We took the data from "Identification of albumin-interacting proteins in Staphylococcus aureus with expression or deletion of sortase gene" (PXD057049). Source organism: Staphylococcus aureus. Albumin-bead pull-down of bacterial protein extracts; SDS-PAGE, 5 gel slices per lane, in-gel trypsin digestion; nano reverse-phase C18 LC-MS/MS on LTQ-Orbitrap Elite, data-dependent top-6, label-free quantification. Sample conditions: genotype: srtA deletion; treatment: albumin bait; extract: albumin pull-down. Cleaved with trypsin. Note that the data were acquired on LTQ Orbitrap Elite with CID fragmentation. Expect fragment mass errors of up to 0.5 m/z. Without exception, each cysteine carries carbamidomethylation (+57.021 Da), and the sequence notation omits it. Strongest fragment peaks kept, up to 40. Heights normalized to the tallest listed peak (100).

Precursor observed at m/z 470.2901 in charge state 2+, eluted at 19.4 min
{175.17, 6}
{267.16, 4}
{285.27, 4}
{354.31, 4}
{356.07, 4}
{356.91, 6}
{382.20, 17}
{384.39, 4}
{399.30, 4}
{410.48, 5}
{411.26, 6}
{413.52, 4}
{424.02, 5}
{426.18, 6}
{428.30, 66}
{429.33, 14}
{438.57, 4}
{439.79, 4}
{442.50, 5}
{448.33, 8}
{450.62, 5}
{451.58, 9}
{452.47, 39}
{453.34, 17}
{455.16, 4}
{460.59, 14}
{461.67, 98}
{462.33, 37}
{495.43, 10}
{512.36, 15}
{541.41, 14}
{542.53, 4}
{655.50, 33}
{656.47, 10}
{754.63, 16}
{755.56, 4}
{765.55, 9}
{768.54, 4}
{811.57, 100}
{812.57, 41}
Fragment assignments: 175.17 [y1 +R], 428.30 [y4 +PGV], 541.41 [y5 +L], 655.50 [y6 +N], 754.63 [y7 +V], 811.57 [y8 +G], 285.27 [b3 +KGV], 399.30 [b4 +N], 512.36 [b5 +L], 765.55 [b8 +PGV], 411.26 [y4-NH3], 267.16 [b3-H2O], 382.20 [b4-NH3], 495.43 [b5-NH3], 461.67 [p-H2O++], 429.33 [y4 13C], 542.53 [y5 13C], 656.47 [y6 13C], 755.56 [y7 13C], 812.57 [y8 13C]
Leading candidate: KGVNLPGVR (99%)
Precursor mass error: -0.5 ppm | Matched intensity: 72% | Backbone bonds with an ion: 6 of 8 | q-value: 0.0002 | Protein: Pyruvate kinase (pyk, Q99TG5) | Organism: Staphylococcus aureus | Precursor neutral mass: 938.566 Da | Residues whose order the peaks leave open: P6-V8